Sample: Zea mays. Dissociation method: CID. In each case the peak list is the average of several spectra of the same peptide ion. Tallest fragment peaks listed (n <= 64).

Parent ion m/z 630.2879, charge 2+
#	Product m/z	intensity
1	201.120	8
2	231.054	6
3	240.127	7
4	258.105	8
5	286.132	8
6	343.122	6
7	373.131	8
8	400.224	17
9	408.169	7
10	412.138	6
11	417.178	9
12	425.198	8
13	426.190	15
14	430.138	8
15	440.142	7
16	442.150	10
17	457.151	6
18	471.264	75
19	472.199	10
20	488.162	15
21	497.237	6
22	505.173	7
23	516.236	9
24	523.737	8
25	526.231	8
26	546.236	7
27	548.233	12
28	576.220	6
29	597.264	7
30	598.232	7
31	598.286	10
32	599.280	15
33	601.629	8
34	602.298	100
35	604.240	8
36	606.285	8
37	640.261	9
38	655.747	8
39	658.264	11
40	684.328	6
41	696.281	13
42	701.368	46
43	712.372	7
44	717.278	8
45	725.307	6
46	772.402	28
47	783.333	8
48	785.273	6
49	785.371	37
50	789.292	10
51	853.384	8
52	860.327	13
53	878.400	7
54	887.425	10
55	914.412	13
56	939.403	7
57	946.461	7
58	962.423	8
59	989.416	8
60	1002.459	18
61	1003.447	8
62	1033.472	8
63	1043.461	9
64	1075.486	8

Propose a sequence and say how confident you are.
1. GEADDAVMAPAGR (secure)

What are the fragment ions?
231.054 = int DD; 240.127 = int APA; 258.105 = b3; 286.132 = int DAV; 373.131 = b4; 400.224 = y4; 417.178 = int DAVM; 471.264 = y5; 488.162 = b5; 602.298 = y6; 640.261 = b7-H2O; 658.264 = b7; 684.328 = y7-NH3; 701.368 = y7; 772.402 = y8; 789.292 = b8; 860.327 = b9; 887.425 = y9; 1002.459 = y10; 1003.447 = y10 isotope

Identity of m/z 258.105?
The signal at m/z 258.105 is annotated b3: the first 3 residues (GEA), charge 1+.

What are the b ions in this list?
b3, b4, b5, b7, b8 and b9.

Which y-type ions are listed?
y4, y5, y6, y7, y8, y9 and y10.